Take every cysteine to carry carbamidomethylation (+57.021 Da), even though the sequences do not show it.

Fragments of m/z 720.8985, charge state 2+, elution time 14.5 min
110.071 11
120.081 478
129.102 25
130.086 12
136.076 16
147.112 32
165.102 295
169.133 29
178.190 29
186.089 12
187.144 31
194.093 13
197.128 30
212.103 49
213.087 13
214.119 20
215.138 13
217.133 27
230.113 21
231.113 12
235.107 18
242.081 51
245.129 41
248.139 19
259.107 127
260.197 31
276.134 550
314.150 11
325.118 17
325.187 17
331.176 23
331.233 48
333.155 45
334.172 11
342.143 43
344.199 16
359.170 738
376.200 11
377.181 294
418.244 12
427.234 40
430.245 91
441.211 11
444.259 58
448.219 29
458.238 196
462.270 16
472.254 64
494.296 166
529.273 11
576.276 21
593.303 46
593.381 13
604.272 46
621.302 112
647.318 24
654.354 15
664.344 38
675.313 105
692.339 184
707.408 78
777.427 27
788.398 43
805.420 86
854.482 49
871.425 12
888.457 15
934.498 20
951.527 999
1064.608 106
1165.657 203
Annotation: y1 +K (147.11), y2 +L (260.20), y3 +A (331.23), y4 +Y (494.30), y6 +NV (707.41), y7 +F (854.48), y8 +P (951.53), y9 +I (1064.61), y10 +T (1165.66), b2 +FQ (276.13), b3 +T (377.18), y1-H2O (129.10), y1-NH3 (130.09), y8-NH3 (934.50), b2-NH3 (259.11), b3-H2O (359.17), b4-H2O (472.25), a2 (248.14), int TI-CO (187.14), int TI-H2O (197.13), int QT-H2O (212.10), int NV (214.12), int TI (215.14), int PF-CO (217.13), int QT (230.11), int YA (235.11), int PF (245.13), int VYA (334.17), int NVYA (448.22), int PFNV (458.24), int PFNVY (621.30), int PFNVYA (692.34), immonium F (120.08), immonium Y (136.08)
Proposed peptide: FQTIPFNVYALK
Reliability: 0.99
Precursor mass error: +0.8 ppm; Matched intensity: 78%; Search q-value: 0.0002; Order not fixed by the main ion series: F1-Q2, N7-V8

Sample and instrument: Digest: trypsin. Source instrument: Orbitrap Fusion Lumos.